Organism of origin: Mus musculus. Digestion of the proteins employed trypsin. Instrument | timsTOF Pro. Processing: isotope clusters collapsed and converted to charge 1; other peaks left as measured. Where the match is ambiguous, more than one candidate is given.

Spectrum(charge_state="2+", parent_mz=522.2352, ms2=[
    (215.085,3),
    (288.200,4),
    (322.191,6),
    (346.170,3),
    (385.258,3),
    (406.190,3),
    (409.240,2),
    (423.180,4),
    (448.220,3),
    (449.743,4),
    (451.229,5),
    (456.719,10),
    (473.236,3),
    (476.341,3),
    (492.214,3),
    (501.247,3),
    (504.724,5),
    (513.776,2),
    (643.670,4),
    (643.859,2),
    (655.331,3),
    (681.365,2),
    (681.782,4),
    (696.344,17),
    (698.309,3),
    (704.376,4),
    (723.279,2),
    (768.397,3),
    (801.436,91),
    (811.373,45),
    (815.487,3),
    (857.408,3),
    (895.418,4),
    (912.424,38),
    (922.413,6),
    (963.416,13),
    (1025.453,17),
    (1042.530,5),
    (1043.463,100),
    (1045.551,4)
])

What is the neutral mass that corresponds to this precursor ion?
That works out to 1042.456 Da: (m/z − 1.00728) × 2.

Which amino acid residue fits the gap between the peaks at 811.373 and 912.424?
Here the gap is 101.051, a match for threonine (T) with its residue mass of 101.048.

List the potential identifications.
1. MTDK[+86.0368]C[+57.0215]FR	good

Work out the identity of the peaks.
322.191 (y2), 696.344 (y4), 811.373 (y5), 406.190 (y5++), 912.424 (y6), 456.719 (y6++), 215.085 (b2-H2O), 1043.463 (precursor)

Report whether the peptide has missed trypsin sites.
No site was missed.

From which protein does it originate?
Mitochondrial import inner membrane translocase subunit Tim13 (Timm13, P62075), residues 42 to 48.

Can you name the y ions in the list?
y2, y4, y5 and y6.